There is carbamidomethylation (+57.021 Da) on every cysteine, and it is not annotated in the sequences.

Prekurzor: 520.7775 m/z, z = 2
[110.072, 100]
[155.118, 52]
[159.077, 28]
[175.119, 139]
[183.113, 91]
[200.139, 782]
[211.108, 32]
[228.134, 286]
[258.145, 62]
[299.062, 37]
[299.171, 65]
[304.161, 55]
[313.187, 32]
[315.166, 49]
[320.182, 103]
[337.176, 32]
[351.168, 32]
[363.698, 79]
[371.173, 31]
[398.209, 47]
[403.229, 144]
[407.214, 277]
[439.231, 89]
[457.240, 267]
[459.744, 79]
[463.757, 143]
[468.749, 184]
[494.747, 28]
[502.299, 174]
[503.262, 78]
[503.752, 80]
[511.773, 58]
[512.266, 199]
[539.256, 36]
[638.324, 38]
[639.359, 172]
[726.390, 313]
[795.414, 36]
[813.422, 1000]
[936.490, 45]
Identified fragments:
m/z 110.072: imm H
m/z 175.119: y1
m/z 200.139: a2
m/z 211.108: b2-NH3
m/z 228.134: b2
m/z 304.161: y2
m/z 315.166: b3
m/z 320.182: y5^2
m/z 363.698: y6^2
m/z 398.209: y7-H2O^2
m/z 403.229: y3
m/z 407.214: y7^2
m/z 463.757: y8^2
m/z 502.299: y4
m/z 511.773: prec-H2O^2
m/z 512.266: prec-NH3^2
m/z 539.256: b5
m/z 638.324: b6
m/z 639.359: y5
m/z 726.390: y6
m/z 795.414: y7-H2O
m/z 813.422: y7
Likeliest peptide: NLSSHVVER
Assignment confidence: confident
Other contenders: n/a
PTMs: none
Monoisotopic mass: 1039.5411 Da
Error: -0.6 ppm
Organism: Homo sapiens
Neutral mass: 1039.540 Da

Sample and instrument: Biological source: Homo sapiens. The sample: strain: U2OS; material: cells; method: Q Exactive HF; fraction: F2. The digest was prepared with trypsin. The spectra were recorded with HCD fragmentation.